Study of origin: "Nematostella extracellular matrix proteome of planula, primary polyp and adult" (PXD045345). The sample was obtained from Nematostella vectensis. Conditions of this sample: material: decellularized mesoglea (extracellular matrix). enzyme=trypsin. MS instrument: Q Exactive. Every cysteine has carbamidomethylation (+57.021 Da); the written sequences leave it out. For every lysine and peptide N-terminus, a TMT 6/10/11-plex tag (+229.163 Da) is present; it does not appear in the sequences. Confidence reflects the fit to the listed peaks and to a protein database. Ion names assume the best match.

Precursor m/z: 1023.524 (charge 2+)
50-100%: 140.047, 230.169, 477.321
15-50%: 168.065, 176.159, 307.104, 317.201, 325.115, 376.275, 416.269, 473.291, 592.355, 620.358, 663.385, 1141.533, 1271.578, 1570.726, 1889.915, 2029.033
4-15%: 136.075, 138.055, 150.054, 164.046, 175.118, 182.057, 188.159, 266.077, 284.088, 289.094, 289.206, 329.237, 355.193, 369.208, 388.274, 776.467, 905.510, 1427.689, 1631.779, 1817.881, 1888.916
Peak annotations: 376.275 [y(1)], 477.321 [y(2)], 663.385 [y(4)], 776.467 [y(5)], 905.510 [y(6)], 317.201 [b(1)], 416.269 [b(2)], 473.291 [b(3)], 620.358 [b(4)], 1141.533 [b(8)], 289.206 [a(1)], 388.274 [a(2)], 136.075 [imm(Y)], 230.169 [intact tag]
First choice: SVGFYNEDELADTK
Match confidence: 99%
Alternatives: n/a
Modified residues: only the fixed ones | Molecular formula: C85[13C]8H142N18[15N]2O31 | Intensity explained: 52% | Bond coverage: 9 of 13 | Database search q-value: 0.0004 | Neutral mass: 2045.033 Da | Order not shown by the fragments: Y5-D8, A11-D12